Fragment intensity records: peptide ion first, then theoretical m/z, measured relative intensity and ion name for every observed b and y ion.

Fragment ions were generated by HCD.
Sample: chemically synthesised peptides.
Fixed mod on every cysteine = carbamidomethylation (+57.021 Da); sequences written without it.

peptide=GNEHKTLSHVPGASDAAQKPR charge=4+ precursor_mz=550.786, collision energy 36
172.072 10 b2
175.119 8 y1
272.172 34 y2
300.185 6 y5²⁺
335.703 17 y6²⁺
366.528 7 y11³⁺
400.267 25 y3
438.173 11 b4
472.251 13 y9²⁺
500.762 18 y10²⁺
502.749 52 b9²⁺
549.289 100 y11²⁺
552.283 19 b10²⁺
566.268 7 b5
599.362 24 y5
670.399 33 y6
785.426 17 y7
872.458 24 y8
943.496 16 y9
1000.517 33 y10
1004.491 9 b9
1103.559 10 b10

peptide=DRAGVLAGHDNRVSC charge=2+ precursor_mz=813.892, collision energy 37
179.048 52 y1
266.081 11 y2
272.135 18 b2
400.194 5 b4
439.236 4 b9²⁺
444.193 3 y7²⁺
496.749 13 b10²⁺
499.262 8 b5
508.222 4 y9²⁺
521.250 5 y4
553.771 9 b11²⁺
564.764 4 y10²⁺
612.346 9 b6
614.299 6 y11²⁺
631.821 23 b12²⁺
635.293 100 y5
683.383 12 b7
724.871 5 b14²⁺
740.405 13 b8
750.320 9 y6
756.378 73 y14²⁺
877.464 17 b9
887.379 7 y7
944.400 24 y8
992.491 67 b10
1015.437 24 y9
1106.534 5 b11
1128.521 20 y10
1284.611 9 y12
1355.648 14 y13

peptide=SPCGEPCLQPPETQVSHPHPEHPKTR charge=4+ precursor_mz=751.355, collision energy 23
175.119 2 y1
531.187 12 b5
549.794 5 y9²⁺
550.953 2 y14³⁺
628.240 1 b6
658.670 100 y17³⁺
661.839 2 y11²⁺
711.373 2 y12²⁺
746.002 9 b20³⁺
775.403 4 y13²⁺
788.270 20 b7
824.745 7 y21³⁺
825.927 2 y14²⁺
864.469 3 y7
890.448 2 y15²⁺
901.354 8 b8
938.974 19 y16²⁺
987.501 70 y17²⁺
1029.413 21 b9
1051.530 3 y18²⁺
1108.072 2 y19²⁺

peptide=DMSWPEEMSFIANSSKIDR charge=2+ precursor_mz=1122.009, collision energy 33
175.119 10 y1
247.075 25 b2
334.107 31 b3
705.389 9 y6
819.432 23 y7
862.420 100 y15²⁺
890.469 56 y8
955.459 11 y16²⁺
1003.553 39 y9
1150.621 21 y10
1237.654 41 y11
1368.694 24 y12
1497.737 9 y13
1723.832 33 y15

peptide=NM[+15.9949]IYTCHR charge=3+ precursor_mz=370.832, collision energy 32
156.593 15 y2²⁺
175.119 84 y1
236.608 12 y3²⁺
262.086 24 b2
287.132 36 y4²⁺
312.178 81 y2
368.663 59 y5²⁺
375.170 4 b3
425.205 7 y6²⁺
472.209 70 y3
573.256 100 y4
736.320 49 y5